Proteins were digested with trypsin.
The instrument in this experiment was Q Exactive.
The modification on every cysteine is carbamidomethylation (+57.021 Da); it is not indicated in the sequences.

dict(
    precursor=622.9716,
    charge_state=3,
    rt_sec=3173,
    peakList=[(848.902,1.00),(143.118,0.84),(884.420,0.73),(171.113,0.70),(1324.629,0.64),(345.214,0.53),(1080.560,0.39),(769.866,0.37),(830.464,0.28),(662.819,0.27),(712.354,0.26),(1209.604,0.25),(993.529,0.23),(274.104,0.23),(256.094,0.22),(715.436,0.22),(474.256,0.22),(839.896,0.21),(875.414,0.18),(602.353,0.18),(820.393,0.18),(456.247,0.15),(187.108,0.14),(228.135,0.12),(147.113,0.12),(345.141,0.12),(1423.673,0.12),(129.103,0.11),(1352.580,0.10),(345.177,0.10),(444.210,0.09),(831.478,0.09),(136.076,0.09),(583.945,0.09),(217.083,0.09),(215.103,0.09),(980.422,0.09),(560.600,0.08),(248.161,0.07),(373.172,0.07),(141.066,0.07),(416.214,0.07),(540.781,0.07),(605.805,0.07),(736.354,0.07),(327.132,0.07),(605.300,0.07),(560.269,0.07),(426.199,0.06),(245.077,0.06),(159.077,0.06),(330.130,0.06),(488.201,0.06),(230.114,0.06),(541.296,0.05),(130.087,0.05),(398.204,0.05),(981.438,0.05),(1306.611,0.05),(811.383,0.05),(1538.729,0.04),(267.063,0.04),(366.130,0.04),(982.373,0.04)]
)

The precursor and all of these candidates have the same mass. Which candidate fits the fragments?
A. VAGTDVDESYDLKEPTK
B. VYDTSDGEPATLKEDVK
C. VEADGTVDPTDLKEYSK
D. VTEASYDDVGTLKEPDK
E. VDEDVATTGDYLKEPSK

Choice A (VAGTDVDESYDLKEPTK).

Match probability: 99%
Assigned peaks: 129.103 -> y1-H2O | 130.087 -> y1-NH3 | 136.076 -> Y immonium | 141.066 -> internal GT-H2O | 143.118 -> a2 | 147.113 -> y1 | 159.077 -> internal GT | 171.113 -> b2 | 187.108 -> internal DV-CO | 215.103 -> internal DV | 217.083 -> internal TD | 228.135 -> b3 | 230.114 -> internal AGT | 245.077 -> internal DE | 248.161 -> y2 | 256.094 -> internal GTD-H2O | 274.104 -> internal GTD | 330.130 -> internal DVD | 345.141 -> internal AGTD | 345.214 -> y3 | 366.130 -> internal SYD | 373.172 -> internal GTDV | 416.214 -> a5 | 426.199 -> b5-H2O | 444.210 -> b5 | 456.247 -> y4-H2O | 474.256 -> y4 | 540.781 -> y9²⁺ | 602.353 -> y5 | 605.300 -> y10²⁺ | 605.805 -> y10²⁺+i | 662.819 -> y11²⁺ | 712.354 -> y12²⁺ | 715.436 -> y6 | 769.866 -> y13²⁺ | 811.383 -> y14-H2O²⁺ | 820.393 -> y14²⁺ | 830.464 -> y7 | 839.896 -> y15-H2O²⁺ | 848.902 -> y15²⁺ | 875.414 -> y16-H2O²⁺ | 884.420 -> y16²⁺ | 993.529 -> y8 | 1080.560 -> y9 | 1209.604 -> y10 | 1306.611 -> y11-H2O | 1324.629 -> y11 | 1538.729 -> y13